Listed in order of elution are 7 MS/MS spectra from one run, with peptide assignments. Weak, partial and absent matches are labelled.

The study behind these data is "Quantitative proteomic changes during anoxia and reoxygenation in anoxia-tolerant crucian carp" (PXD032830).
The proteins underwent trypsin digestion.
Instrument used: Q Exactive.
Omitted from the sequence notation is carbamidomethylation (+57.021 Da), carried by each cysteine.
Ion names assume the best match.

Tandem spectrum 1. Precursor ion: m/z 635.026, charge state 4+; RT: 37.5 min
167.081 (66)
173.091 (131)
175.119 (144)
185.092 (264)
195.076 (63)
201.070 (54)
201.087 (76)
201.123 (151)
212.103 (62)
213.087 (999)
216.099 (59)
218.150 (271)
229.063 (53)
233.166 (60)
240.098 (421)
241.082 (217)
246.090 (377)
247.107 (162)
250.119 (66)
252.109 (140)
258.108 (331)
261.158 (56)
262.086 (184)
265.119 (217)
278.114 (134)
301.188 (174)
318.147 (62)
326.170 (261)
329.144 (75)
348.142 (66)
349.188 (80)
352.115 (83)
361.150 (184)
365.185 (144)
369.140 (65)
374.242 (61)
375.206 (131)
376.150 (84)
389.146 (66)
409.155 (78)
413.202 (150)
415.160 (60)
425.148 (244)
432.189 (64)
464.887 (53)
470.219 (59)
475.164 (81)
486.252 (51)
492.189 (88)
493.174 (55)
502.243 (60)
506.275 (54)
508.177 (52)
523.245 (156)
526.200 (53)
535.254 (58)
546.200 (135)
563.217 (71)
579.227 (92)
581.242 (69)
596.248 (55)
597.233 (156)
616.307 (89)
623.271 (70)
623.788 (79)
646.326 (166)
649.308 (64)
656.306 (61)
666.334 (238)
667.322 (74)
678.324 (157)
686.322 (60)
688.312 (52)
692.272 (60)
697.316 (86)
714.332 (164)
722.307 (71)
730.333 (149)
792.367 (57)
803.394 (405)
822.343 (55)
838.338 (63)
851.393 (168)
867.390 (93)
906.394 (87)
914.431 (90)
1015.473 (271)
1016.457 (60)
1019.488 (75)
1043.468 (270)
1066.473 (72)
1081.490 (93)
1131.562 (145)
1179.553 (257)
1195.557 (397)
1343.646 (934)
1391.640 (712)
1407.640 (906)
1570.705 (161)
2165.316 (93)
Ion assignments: 218.150 is y(2) | 365.185 is y(3) | 502.243 is y(4) | 730.333 is y(6) | 867.390 is y(7) | 1195.557 is y(10) | 1407.640 is y(12) | 1570.705 is y(13) | 246.090 is b(2) | 409.155 is b(3) | 581.242 is b(5) | 838.338 is b(7) | 201.123 is y(2)-NH3 | 301.188 is y(3)-CH4SO | 666.334 is y(6)-CH4SO | 803.394 is y(7)-CH4SO | 1131.562 is y(10)-CH4SO | 1343.646 is y(12)-CH4SO | 229.063 is b(2)-NH3 | 492.189 is b(4)-H2O | 493.174 is b(4)-NH3 | 692.272 is b(6)-H2O | 326.170 is PDL internal | 329.144 is AEQ internal | 376.150 is YPD internal | 413.202 is PDLS internal | 678.324 is PDLSQH internal
Matches:
1. MNYTAEQEYPDLSQHNNHM[+15.9949]AK (0.50)
2. M[+15.9949]NYTAEQEYPDLSQHNNHMAK (0.30)
3. MNYTAEQEYP[+15.9949]DLSQHNNHMAK (0.15)
Too few site-determining ions to place the modification firmly.

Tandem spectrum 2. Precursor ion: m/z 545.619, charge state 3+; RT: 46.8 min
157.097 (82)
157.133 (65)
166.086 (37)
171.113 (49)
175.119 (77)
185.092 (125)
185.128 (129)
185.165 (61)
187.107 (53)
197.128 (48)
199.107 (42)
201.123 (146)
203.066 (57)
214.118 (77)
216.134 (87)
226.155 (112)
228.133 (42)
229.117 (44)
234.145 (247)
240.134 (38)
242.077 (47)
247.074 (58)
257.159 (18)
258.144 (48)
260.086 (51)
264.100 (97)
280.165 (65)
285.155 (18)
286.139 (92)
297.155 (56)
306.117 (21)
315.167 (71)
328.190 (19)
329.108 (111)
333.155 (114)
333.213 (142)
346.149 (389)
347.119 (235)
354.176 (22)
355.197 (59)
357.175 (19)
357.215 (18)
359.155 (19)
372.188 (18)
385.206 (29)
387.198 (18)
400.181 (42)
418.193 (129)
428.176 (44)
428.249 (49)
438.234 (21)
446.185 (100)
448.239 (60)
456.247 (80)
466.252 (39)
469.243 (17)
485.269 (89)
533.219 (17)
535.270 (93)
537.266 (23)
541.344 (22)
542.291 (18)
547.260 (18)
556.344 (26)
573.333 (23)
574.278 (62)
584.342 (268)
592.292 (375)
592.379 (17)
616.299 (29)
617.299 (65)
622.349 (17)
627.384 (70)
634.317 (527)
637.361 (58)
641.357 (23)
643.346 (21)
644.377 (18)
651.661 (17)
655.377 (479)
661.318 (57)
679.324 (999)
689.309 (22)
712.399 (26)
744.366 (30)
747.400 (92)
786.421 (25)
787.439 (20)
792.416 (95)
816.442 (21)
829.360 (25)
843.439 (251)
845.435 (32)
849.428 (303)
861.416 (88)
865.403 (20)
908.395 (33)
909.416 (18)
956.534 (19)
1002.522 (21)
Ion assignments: 234.145 is y(2) | 333.213 is y(3) | 448.239 is y(4) | 535.270 is y(5) | 592.292 is y(6) | 679.324 is y(7) | 792.416 is y(8) | 849.428 is y(9) | 315.167 is b(3) | 428.249 is b(4) | 485.269 is b(5) | 584.342 is b(6) | 655.377 is b(7) | 328.190 is b(7)++ | 786.421 is b(8) | 843.439 is b(9) | 216.134 is y(2)-H2O | 574.278 is y(6)-H2O | 661.318 is y(7)-H2O | 297.155 is b(3)-H2O | 637.361 is b(7)-H2O | 556.344 is a(6) | 627.384 is a(7) | 157.097 is GV internal | 171.113 is IG internal | 187.107 is VS internal | 201.123 is IS internal | 203.066 is SD internal | 228.133 is GVA internal | 229.117 is DI internal | 240.134 is GIS-H2O internal | 242.077 is GSD-H2O internal | 258.144 is GIS internal | 260.086 is GSD internal | 286.139 is DIG internal | 347.119 is SGSD internal | 357.175 is ADIG internal | 359.155 is GSDV internal | 385.206 is DIGV internal
Matches:
1. KADIGVAMGISGSDVSK (0.99)

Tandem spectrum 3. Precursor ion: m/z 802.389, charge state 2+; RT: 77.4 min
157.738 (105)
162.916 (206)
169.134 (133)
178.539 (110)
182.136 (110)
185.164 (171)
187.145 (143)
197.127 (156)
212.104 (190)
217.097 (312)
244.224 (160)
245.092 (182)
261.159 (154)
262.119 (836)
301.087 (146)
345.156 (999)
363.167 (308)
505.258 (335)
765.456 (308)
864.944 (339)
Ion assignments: 505.258 is y(5) | 262.119 is b(2) | 363.167 is b(3) | 245.092 is b(2)-NH3 | 345.156 is b(3)-H2O | 261.159 is LF internal
Matches:
1. FNTLFAAGNYSEAAK (0.60)

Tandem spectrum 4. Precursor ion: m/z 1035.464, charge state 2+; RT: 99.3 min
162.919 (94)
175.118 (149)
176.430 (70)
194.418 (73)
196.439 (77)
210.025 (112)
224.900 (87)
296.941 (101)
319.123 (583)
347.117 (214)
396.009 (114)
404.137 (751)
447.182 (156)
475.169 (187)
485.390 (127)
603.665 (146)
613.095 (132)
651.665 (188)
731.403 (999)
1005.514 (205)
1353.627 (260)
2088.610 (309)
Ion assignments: 175.118 is y(1) | 731.403 is y(7) | 347.117 is b(2) | 404.137 is b(3) | 319.123 is a(2)
Matches:
1. CWGSVEADFEGTGGEVLTR (0.60)

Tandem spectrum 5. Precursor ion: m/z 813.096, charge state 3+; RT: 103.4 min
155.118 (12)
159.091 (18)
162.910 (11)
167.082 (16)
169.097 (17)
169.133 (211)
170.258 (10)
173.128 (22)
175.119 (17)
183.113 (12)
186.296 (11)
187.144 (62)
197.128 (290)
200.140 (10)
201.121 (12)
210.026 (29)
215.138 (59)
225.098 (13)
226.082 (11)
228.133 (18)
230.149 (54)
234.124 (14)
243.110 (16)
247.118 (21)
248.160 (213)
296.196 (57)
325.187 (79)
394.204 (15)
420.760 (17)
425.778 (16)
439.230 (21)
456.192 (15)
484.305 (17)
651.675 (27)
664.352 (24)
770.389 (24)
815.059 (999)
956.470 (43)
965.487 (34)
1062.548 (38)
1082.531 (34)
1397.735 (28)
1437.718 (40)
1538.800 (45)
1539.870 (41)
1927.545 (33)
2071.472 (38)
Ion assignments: 248.160 is y(2) | 664.352 is y(6) | 1082.531 is y(9) | 1437.718 is y(12) | 1538.800 is y(13) | 1062.548 is y(18)++ | 215.138 is b(2) | 230.149 is y(2)-H2O | 197.128 is b(2)-H2O | 296.196 is b(3)-H2O | 187.144 is a(2) | 325.187 is PVQ internal | 439.230 is PVQN internal
Matches:
1. ITVPVQNFTNLQFRDTSLDTK (0.90)

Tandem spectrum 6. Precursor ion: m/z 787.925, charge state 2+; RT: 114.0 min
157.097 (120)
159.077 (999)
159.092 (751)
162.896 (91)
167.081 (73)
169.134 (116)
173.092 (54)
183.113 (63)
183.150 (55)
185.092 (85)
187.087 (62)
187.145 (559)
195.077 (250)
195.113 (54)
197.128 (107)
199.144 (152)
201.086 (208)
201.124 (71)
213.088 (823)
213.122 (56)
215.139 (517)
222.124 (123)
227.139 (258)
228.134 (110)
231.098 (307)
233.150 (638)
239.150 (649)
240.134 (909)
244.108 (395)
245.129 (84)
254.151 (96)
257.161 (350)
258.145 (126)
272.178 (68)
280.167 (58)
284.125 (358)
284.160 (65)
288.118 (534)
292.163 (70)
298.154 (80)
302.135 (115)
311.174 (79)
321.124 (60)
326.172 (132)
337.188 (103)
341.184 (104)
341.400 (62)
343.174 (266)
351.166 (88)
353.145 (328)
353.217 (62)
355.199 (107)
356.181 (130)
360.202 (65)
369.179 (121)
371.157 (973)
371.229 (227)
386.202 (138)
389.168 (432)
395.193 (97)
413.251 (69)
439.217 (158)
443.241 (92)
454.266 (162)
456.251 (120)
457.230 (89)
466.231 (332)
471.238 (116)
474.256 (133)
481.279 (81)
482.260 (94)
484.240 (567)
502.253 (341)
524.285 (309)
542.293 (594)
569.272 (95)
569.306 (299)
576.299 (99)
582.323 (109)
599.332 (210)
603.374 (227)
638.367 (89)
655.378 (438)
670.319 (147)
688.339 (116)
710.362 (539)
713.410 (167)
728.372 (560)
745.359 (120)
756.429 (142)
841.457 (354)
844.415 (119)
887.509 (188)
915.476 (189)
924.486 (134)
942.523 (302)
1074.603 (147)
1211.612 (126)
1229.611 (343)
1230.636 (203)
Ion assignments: 233.150 is y(2) | 603.374 is y(5) | 887.509 is y(8) | 159.077 is b(2) | 288.118 is b(3) | 389.168 is b(4) | 502.253 is b(5) | 688.339 is b(6) | 745.359 is b(7) | 844.415 is b(8) | 1229.611 is b(11) | 215.139 is y(2)-H2O | 713.410 is y(6)-H2O | 371.157 is b(4)-H2O | 484.240 is b(5)-H2O | 670.319 is b(6)-H2O | 1211.612 is b(11)-H2O | 474.256 is a(5) | 284.125 is AET-H2O internal | 302.135 is AET internal | 343.174 is WGV internal | 353.217 is KEL-H2O internal | 371.229 is KEL internal | 386.202 is QKE internal | 413.251 is GVQK internal | 471.238 is WGVQ internal | 159.092 is imm W
Matches:
1. SAETLWGVQKELTL (0.99)

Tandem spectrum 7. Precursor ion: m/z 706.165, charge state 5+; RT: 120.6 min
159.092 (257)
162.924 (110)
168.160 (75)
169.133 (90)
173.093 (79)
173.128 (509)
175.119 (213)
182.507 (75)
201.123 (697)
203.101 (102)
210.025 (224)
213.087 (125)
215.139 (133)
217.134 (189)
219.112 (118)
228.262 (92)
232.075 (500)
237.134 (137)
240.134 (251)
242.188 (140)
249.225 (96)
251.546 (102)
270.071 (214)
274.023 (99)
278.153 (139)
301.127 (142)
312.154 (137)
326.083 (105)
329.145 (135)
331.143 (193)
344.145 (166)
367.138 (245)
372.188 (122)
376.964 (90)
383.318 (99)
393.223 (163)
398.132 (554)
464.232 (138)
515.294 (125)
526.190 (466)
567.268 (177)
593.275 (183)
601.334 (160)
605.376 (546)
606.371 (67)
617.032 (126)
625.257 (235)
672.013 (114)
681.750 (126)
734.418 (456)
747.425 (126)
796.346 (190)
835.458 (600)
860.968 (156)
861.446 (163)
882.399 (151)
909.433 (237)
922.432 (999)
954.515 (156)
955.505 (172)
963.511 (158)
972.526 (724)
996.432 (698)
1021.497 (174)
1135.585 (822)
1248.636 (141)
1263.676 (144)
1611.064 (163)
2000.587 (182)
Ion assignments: 175.119 is y(1) | 393.223 is y(3) | 605.376 is y(5) | 734.418 is y(6) | 835.458 is y(7) | 972.526 is y(8) | 1135.585 is y(9) | 1263.676 is y(10) | 232.075 is b(2) | 331.143 is b(3) | 567.268 is b(5) | 796.346 is b(8) | 909.433 is b(9) | 954.515 is y(8)-H2O | 955.505 is y(8)-NH3 | 329.145 is AEQ internal | 344.145 is LDD internal | 367.138 is HGGD internal
Matches:
1. ACVVHGGDLKDLTAEQLDDILKYHTEIVFAR (0.90)